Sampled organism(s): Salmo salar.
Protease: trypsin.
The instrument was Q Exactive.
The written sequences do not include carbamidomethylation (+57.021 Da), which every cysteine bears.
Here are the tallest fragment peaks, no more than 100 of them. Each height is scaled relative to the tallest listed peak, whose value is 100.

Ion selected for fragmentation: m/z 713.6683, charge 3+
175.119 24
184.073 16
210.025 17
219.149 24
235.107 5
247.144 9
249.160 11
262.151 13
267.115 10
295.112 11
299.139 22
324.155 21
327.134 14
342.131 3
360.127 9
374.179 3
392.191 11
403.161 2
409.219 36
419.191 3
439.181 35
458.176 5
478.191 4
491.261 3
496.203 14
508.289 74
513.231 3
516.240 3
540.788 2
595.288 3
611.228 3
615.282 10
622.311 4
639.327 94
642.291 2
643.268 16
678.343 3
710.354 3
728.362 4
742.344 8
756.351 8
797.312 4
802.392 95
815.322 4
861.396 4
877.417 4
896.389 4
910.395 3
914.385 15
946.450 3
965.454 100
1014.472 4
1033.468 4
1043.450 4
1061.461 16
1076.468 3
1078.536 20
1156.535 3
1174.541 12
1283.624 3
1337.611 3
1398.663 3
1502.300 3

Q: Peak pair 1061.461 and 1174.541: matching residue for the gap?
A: The match is leucine or isoleucine (L/I): gap 113.080, residue mass 113.084.

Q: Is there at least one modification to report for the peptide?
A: Modified: yes (deamidation on N3).

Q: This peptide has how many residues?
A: Residues: 18.

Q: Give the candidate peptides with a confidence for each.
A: VFN(deam)GPPEDGFIYYMVFSR
Match probability: 95%
Other possibilities: none

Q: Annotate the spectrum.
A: 175.119 (y1), 262.151 (y2), 409.219 (y3), 508.289 (y4), 639.327 (y5), 802.392 (y6), 965.454 (y7), 1078.536 (y8), 247.144 (b2), 419.191 (b4), 516.240 (b5), 742.344 (b7), 914.385 (b9), 1061.461 (b10), 1174.541 (b11), 1337.611 (b12), 392.191 (y3-NH3), 491.261 (y4-NH3), 595.288 (b6-H2O), 1043.450 (b10-H2O), 1156.535 (b11-H2O), 219.149 (a2), 1033.468 (a10), 235.107 (int(FS)), 267.115 (int(YM-CO)), 295.112 (int(YM)), 299.139 (int(YY-CO)), 324.155 (int(PPE)), 327.134 (int(YY)), 342.131 (int(PED)), 439.181 (int(PPED)), 458.176 (int(YYM)), 496.203 (int(PPEDG)), 643.268 (int(PPEDGF))

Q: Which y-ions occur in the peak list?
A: y1, y2, y3, y4, y5, y6, y7 and y8.

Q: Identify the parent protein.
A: Complement C4 (LOC106573398, A0ABM3EVL7), residues 478 to 495.

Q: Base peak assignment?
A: Peak at m/z 965.454, assigned y7: the last 7 residues (YYMVFSR), charge 1+.